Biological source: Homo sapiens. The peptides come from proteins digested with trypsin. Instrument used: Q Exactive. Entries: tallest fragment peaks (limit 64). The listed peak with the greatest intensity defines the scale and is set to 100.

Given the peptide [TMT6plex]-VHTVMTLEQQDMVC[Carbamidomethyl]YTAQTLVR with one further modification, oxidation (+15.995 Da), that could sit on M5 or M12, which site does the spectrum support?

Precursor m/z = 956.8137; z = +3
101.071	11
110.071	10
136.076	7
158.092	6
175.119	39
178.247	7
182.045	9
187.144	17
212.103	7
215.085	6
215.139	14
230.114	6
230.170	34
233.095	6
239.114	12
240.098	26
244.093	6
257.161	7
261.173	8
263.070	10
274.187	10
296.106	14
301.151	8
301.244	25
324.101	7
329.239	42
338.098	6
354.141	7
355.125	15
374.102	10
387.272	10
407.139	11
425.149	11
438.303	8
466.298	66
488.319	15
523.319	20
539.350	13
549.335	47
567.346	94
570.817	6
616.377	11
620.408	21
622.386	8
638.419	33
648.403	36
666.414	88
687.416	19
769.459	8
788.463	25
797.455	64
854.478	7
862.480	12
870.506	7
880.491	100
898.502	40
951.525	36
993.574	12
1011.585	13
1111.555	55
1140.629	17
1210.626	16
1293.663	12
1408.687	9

Looking at b5 at 797.455, b6 at 898.502 and b8 at 1140.629, the match is with M12, not with M5. The site is M12: [TMT6plex]-VHTVMTLEQQDM[Oxidation]VC[Carbamidomethyl]YTAQTLVR.

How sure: near certain, 99%
Ions assigned:
175.119  y1
274.187  y2
387.272  y3
488.319  y4
616.377  y5
687.416  y6
788.463  y7
951.525  y8
1111.555  y9
1210.626  y10
329.239  b1
466.298  b2
567.346  b3
666.414  b4
797.455  b5
898.502  b6
1011.585  b7
1140.629  b8
570.817  b8++
158.092  y1-NH3
257.161  y2-NH3
1293.663  y11-CH4SO
1408.687  y12-CH4SO
549.335  b3-H2O
648.403  b4-H2O
880.491  b6-H2O
993.574  b7-H2O
301.244  a1
438.303  a2
539.350  a3
638.419  a4
769.459  a5
870.506  a6
187.144  int(TL-CO)
212.103  int(QT-H2O)
215.085  int(MT-H2O)
215.139  int(TL)
230.114  int(QT)
233.095  int(MT)
239.114  int(HT)
244.093  int(QD)
263.070  int(DM[Oxidation])
296.106  int(C[Carbamidomethyl]Y-CO)
301.151  int(TAQ)
324.101  int(C[Carbamidomethyl]Y)
407.139  int(M[Oxidation]VC[Carbamidomethyl])
425.149  int(C[Carbamidomethyl]YT)
101.071  immonium Q
110.071  immonium H
136.076  immonium Y
230.170  intact tag